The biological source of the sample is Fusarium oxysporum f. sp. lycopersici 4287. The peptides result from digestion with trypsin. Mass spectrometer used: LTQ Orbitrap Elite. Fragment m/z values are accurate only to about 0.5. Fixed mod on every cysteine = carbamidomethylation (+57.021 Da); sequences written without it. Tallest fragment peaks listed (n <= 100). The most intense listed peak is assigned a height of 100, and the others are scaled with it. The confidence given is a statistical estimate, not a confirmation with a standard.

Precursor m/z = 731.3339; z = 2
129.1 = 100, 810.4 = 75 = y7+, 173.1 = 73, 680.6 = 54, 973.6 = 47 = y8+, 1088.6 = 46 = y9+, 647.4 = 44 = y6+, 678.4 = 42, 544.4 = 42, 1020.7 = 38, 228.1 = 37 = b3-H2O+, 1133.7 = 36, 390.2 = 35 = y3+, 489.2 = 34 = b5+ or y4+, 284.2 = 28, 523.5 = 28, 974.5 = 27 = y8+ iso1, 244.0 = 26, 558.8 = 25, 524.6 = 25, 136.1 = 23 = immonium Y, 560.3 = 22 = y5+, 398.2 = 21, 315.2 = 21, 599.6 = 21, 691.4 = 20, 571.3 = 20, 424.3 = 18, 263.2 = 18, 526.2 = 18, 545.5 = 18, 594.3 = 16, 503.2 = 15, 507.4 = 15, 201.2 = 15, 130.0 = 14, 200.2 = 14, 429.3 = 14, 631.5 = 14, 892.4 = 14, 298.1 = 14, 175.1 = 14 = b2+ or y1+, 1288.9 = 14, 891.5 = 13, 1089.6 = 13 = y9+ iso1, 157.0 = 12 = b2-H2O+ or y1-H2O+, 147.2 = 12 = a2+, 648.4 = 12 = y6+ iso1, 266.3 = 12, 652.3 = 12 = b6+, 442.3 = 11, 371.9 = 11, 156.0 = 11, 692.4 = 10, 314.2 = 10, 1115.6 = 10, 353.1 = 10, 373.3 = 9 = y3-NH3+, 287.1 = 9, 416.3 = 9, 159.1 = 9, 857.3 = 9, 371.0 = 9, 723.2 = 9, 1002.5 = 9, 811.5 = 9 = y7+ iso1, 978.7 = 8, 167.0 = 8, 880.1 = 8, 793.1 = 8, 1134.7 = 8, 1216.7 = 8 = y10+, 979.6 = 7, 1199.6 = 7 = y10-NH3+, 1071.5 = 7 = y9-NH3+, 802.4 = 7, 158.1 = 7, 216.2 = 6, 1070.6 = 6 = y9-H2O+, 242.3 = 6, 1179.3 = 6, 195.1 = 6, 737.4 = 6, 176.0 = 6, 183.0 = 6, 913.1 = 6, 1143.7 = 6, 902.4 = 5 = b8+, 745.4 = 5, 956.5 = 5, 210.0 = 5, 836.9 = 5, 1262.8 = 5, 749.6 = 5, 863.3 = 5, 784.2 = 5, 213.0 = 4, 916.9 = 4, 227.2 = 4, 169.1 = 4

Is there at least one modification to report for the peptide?
None to report.

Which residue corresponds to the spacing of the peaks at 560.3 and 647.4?
For a gap of 87.1, the match is serine (S), with residue mass 87.0.

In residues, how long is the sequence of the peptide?
It has 13 residues.

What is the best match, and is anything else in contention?
SSAQDYYSAVSQR
Confidence: 99%
Could also be: none

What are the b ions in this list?
b6 and b8.

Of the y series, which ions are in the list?
y3, y5, y6, y7, y8, y9 and y10.

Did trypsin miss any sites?
Zero missed sites.

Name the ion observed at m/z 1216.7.
You are looking at y10+ at m/z 1216.7, which corresponds to the last 10 residues (QDYYSAVSQR), charge 1+.